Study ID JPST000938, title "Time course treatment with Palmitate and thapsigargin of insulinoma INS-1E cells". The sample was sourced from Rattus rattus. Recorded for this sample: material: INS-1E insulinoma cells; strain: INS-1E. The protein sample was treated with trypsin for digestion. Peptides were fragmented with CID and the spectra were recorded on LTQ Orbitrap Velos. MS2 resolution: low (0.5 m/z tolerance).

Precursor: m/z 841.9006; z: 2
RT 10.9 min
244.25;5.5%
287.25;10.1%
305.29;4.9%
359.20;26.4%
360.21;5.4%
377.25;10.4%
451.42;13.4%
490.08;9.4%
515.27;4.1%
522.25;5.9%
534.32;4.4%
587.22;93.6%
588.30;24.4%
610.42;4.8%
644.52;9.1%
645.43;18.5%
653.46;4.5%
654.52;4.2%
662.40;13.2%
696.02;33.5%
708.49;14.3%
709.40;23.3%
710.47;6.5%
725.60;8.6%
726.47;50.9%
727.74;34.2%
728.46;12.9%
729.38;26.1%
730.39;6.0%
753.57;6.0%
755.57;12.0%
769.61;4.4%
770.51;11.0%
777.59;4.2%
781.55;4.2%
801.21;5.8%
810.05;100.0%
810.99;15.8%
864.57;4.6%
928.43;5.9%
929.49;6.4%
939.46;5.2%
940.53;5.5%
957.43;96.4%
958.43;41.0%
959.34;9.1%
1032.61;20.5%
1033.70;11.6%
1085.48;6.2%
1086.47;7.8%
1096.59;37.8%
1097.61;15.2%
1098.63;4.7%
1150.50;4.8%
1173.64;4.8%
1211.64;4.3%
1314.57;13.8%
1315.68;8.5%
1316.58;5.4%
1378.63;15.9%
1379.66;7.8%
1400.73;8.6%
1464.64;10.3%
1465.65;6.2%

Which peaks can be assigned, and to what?
y1 +K(itraq8) = 451.42 | y3 +QM(ox) = 726.47 | y5 +SD = 928.43 | y7 +PA = 1096.59 | y8 +D = 1211.64 | y10++ +SR = 727.74 | b5 = 587.22 | b9 = 957.43 | b10 +Q = 1085.48 | y3-H2O = 708.49 | y3-NH3 = 709.40 | b9-H2O = 939.46 | b9-NH3 = 940.53 | a9 = 929.49 | b5 13C = 588.30 | y3-NH3 13C = 710.47 | b9 13C = 958.43 | y7 13C = 1097.61

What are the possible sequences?
(ac)-ADSRDPASDQM(ox)K(itraq8) (prob. 99%)

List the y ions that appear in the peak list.
y1, y3, y5, y7, y8 and y10.